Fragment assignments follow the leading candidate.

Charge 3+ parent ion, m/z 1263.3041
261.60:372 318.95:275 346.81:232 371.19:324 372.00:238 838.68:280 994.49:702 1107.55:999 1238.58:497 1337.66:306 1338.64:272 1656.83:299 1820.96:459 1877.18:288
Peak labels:
y10+	994.49
y11+	1107.55
y12+	1238.58
y13+	1337.66
y16+	1656.83
b4+	371.19
b16+	1820.96
Peptide call: DAAIQILKEKYESMLSPDVGYVVMITDAEVSSTGK
Confidence in the match: uncertain, 60%
Neutral mass: 3786.890 Da

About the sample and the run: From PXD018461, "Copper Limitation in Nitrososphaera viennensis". The origin of the sample is Nitrososphaera viennensis EN76. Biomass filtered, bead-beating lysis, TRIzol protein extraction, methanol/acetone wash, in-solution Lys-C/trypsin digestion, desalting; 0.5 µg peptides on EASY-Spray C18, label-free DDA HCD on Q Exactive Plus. Sample conditions: strain: EN76; material: cells; treatment: copper limitation (TETA chelator); time: 13 days; extract: TRIzol protein extract. Proteins were subjected to digestion with trypsin. Instrument = Q Exactive Plus. Fragments with a clear isotope pattern were recalculated as singly charged ions.